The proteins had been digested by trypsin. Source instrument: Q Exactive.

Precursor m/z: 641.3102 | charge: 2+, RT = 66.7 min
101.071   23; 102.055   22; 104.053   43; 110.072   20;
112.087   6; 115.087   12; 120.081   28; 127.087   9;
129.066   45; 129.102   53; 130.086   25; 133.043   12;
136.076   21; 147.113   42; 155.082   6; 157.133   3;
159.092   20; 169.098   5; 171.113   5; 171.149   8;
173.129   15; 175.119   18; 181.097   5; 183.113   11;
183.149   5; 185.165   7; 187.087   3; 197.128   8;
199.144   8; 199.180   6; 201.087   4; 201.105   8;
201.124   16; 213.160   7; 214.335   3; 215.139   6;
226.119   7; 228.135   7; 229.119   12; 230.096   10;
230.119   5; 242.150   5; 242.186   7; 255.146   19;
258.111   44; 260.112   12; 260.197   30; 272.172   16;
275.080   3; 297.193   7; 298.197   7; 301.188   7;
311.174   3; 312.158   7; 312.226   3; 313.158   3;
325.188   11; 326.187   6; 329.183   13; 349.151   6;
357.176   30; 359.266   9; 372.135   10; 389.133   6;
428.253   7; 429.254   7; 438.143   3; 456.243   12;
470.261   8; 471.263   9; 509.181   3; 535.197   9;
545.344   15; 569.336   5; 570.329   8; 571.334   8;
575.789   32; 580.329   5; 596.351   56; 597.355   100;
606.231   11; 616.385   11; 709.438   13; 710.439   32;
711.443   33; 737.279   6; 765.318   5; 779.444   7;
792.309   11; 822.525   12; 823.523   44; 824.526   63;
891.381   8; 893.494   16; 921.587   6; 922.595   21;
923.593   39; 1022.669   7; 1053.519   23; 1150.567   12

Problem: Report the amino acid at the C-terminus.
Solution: It is lysine (K).

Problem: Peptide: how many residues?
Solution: Number of residues: 10.

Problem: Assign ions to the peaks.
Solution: 147.11 y1 +K | 260.20 y2 +L | 359.27 y3 +V | 545.34 y4 +W | 616.39 y5 +A | 779.44 y6 +Y | 893.49 y7 +N | 1053.52 y8 +C[Carbamidomethyl] | 1150.57 y9 +P | 575.79 y9(2+) | 389.13 b3 +MPC[Carbamidomethyl] | 737.28 b6 +NYA | 129.10 y1-H2O | 130.09 y1-NH3 | 242.19 y2-H2O | 201.11 a2 | 349.15 int(NYA) | 372.14 int(PC[Carbamidomethyl]N) | 438.14 int(C[Carbamidomethyl]NY) | 509.18 int(C[Carbamidomethyl]NYA) | 535.20 int(PC[Carbamidomethyl]NY) | 606.23 int(PC[Carbamidomethyl]NYA) | 792.31 int(PC[Carbamidomethyl]NYAW) | 104.05 Imm-M | 133.04 Imm-C(cam) | 136.08 Imm-Y | 159.09 Imm-W

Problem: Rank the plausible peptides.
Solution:
* MPC[Carbamidomethyl]NYAWVLK: 0.99

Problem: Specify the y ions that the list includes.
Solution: y1, y2, y3, y4, y5, y6, y7, y8 and y9.

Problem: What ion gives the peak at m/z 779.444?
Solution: The peak at m/z 779.444 belongs to y6, i.e. the last 6 residues (YAWVLK), charge 1+.

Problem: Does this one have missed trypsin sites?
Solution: No site was missed.